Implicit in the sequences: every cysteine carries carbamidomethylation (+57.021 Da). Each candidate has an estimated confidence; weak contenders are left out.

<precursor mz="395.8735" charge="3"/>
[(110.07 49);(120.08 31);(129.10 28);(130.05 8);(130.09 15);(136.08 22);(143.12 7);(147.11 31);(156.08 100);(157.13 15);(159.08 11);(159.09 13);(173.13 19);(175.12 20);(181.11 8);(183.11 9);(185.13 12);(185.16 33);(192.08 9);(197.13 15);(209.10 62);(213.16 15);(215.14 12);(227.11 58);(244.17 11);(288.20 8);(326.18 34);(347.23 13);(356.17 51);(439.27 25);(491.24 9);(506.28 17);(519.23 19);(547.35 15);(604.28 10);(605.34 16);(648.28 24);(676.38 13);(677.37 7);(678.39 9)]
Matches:
1) AHFYEVIVAH - confident
Elemental formula: C57H80N14O14; Theoretical neutral mass: 1184.5978 Da; Precursor mass error: +0.7 ppm; Bonds covered: 8 of 9; Observed mass: 1184.599 Da; Residues whose order the peaks leave open: A1-H2
Fragment ions: immonium H = 110.07; immonium F = 120.08; immonium Y = 136.08; y1 = 156.08; a2 = 181.11; VI-CO internal = 185.16; b2 = 209.10; VI internal = 213.16; y2 = 227.11; y3 = 326.18; b3 = 356.17; y4 = 439.27; a4 = 491.24; b4 = 519.23; b5 = 648.28

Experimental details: Digestion protease: trypsin. The peptide ions were fragmented by HCD; the mass spectrometer was Orbitrap Exploris 480.